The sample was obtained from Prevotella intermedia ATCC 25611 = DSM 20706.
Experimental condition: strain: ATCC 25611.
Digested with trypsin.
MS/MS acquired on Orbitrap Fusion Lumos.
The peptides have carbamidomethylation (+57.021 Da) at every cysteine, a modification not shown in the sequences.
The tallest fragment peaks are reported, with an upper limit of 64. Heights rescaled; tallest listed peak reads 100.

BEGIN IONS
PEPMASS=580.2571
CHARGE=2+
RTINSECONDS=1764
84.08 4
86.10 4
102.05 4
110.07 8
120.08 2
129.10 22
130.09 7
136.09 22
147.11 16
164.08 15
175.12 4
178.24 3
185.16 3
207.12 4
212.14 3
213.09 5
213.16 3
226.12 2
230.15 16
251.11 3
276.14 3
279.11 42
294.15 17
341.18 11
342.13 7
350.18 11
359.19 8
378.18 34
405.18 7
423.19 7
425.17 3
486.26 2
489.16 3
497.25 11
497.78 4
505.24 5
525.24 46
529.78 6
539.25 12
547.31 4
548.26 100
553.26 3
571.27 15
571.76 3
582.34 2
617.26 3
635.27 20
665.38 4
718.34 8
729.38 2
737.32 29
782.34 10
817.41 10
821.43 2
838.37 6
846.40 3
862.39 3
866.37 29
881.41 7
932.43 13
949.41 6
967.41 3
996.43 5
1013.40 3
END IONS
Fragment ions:
147.11: y1 +K
294.15: y2 +M[Oxidation]
423.19: y3 +E
635.27: y5 +PD
782.34: y6 +F
881.41: y7 +V
996.43: y8 +D
164.08: b1 +[Delta:H(2)C(2)]-H
279.11: b2 +D
378.18: b3 +V
525.24: b4 +F
737.32: b6 +PD
866.37: b7 +E
1013.40: b8 +M[Oxidation]
129.10: y1-H2O
130.09: y1-NH3
230.15: y2-CH4SO
276.14: y2-H2O
359.19: y3-CH4SO
405.18: y3-H2O
571.27: y5-CH4SO
617.26: y5-H2O
718.34: y6-CH4SO
817.41: y7-CH4SO
932.43: y8-CH4SO
136.09: a1
251.11: a2
350.18: a3
497.25: a4
838.37: a7
548.26: parent-CH4SO^2
213.09: int. PD
342.13: int. PDE
489.16: int. PDEM[Oxidation]
84.08: Imm-K-NH3
102.05: Imm-E
110.07: Imm-H
120.08: Imm-F
Match: [Delta:H(2)C(2)]-HDVFPDEM[Oxidation]K - 90%
PTMs: an acetaldehyde adduct on the N-terminus and oxidation on M8
Precursor mass error: -1.6 ppm
Intensity explained: 85%
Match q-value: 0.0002
Precursor neutral mass: 1158.500 Da
Order taken from the database: P5-D6